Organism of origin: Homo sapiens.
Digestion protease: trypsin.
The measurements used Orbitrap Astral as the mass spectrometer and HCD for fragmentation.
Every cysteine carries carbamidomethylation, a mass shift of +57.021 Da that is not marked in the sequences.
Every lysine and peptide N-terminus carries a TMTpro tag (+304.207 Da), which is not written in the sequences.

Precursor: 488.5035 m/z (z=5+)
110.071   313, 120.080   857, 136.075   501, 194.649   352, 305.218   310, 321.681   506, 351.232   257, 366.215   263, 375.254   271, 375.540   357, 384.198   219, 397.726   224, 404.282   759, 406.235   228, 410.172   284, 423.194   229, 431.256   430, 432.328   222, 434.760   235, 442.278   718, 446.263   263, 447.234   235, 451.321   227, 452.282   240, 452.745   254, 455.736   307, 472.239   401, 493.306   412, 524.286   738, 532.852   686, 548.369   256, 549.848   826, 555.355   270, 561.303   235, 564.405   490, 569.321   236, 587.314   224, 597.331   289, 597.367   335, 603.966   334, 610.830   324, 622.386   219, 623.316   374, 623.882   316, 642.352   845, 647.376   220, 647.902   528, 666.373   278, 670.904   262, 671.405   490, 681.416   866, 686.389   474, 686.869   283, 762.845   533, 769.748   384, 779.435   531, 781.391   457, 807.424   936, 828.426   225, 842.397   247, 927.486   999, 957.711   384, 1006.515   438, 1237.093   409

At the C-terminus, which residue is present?
Lysine, written K.

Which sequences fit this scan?
VLKDEFLGQVHLK (99%)

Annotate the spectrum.
120.080 [imm. F], 549.848 [y7 2+], 404.282 [b1], 532.852 [b4 2+], 564.405 [y2], 493.306 [y6 2+], 597.367 [b5 2+], 110.071 [imm. H], 670.904 [b6 2+], 351.232 [y3 2+], 451.321 [y1]

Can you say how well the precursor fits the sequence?
Theoretical m/z 488.5048; mass error -2.8 ppm.

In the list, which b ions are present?
b1, b4, b5 and b6.